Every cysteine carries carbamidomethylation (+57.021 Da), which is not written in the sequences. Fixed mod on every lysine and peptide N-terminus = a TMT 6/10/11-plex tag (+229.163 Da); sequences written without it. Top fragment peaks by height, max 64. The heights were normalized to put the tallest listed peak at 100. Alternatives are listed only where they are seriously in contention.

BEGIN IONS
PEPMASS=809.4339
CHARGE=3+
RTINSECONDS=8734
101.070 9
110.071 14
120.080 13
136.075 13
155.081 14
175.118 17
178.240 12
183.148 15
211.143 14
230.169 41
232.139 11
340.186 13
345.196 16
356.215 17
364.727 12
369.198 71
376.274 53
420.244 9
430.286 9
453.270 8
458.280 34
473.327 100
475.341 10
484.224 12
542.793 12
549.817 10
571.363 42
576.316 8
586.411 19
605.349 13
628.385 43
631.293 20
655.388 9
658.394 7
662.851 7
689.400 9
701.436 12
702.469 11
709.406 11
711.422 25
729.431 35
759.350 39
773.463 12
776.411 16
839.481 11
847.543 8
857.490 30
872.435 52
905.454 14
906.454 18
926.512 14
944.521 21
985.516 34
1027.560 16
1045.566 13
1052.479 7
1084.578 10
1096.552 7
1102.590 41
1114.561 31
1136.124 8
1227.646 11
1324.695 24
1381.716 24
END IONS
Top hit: DLLGTQSTGPLELLQFDHGR
ID confidence: 0.99
Competing matches: nothing close
Modified residues: only the fixed ones; Elemental formula: C104[13C]4H173N28[15N]O34; Calculated mass: 2425.2804 Da; Precursor error: -0.2 ppm; Cleavages seen: 19 of 19; Protein: Aminoglycoside phosphotransferase domain-containing protein (ACAD10, A0ABI8ACX2); Position in protein: 276-295
Assigned peaks: 175.118 y1 | 232.139 y2 | 369.198 y3 | 484.224 y4 | 631.293 y5 | 759.350 y6 | 872.435 y7 | 985.516 y8 | 1114.561 y9 | 1227.646 y10 | 1324.695 y11 | 662.851 y11++ | 1381.716 y12 | 345.196 b1 | 458.280 b2 | 571.363 b3 | 628.385 b4 | 729.431 b5 | 857.490 b6 | 944.521 b7 | 1045.566 b8 | 1102.590 b9 | 1096.552 y9-H2O | 711.422 b5-H2O | 839.481 b6-H2O | 926.512 b7-H2O | 1027.560 b8-H2O | 1084.578 b9-H2O | 430.286 a2 | 701.436 a5 | 155.081 int. GP | 183.148 int. PL-CO | 211.143 int. PL | 340.186 int. PLE | 356.215 int. LEL | 453.270 int. PLEL | 101.070 imm. Q | 110.071 imm. H | 120.080 imm. F | 230.169 cleaved tag

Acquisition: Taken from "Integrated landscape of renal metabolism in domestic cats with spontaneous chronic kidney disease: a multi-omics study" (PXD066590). The biological material was derived from Felis catus. The sample: material: kidney cortex. Digest: trypsin. Measured on Orbitrap Fusion Lumos.